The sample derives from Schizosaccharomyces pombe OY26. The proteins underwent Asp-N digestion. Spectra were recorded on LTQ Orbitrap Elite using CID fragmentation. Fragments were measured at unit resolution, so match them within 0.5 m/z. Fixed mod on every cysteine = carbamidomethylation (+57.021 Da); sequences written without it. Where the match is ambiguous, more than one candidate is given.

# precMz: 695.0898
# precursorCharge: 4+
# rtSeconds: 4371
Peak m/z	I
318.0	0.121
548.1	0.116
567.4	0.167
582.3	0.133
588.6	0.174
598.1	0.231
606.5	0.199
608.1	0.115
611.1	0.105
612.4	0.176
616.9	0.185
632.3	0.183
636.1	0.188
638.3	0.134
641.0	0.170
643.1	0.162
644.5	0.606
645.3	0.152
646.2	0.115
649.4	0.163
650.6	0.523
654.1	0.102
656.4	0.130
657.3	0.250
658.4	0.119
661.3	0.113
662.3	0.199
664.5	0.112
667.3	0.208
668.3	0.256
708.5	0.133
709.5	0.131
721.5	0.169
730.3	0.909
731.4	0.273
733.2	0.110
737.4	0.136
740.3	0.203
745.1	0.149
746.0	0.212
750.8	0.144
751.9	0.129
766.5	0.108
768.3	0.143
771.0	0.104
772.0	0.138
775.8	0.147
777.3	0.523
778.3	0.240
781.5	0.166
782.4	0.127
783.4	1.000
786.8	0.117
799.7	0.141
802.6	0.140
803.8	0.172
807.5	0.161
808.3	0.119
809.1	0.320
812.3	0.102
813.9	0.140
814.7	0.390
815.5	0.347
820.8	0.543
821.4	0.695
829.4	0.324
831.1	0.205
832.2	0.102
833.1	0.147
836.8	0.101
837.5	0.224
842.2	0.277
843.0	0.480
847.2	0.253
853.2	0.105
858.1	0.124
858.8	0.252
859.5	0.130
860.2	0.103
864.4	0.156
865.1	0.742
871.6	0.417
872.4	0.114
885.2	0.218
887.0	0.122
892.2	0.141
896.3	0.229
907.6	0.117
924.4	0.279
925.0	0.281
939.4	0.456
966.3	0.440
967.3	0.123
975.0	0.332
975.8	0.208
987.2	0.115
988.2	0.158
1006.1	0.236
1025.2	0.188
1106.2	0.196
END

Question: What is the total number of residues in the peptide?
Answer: 25 residues in total.

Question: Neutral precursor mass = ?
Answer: Mass (neutral) 2776.330 Da, computed as (m/z − 1.00728) × 4.

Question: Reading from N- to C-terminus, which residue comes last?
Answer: F (phenylalanine).

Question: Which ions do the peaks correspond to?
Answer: 567.4 -> y5, 730.3 -> y6 +Y, 829.4 -> y7 +V, 783.4 -> y21(3+), 820.8 -> y22(3+) +I, 318.0 -> b3 +DAM, 814.7 -> b15(2+), 975.0 -> b18(2+) +YGT, 650.6 -> b18(3+), 1106.2 -> b20(2+) +VY, 871.6 -> b24(3+), 731.4 -> y6+i

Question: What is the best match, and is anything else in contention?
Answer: {"DAMILNKSAHERGFGYGTVYKGESF": 0.99}

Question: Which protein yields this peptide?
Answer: Probable DNA-directed RNA polymerase I subunit RPA2 (rpa2, Q9P7X8), residues 770 to 794.

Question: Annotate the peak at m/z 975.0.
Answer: The peak at m/z 975.0 comes from b18(2+), that is, the first 18 residues (DAMILNKSAHERGFGYGT), charge 2+.

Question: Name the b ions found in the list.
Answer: b3, b15, b18, b20 and b24.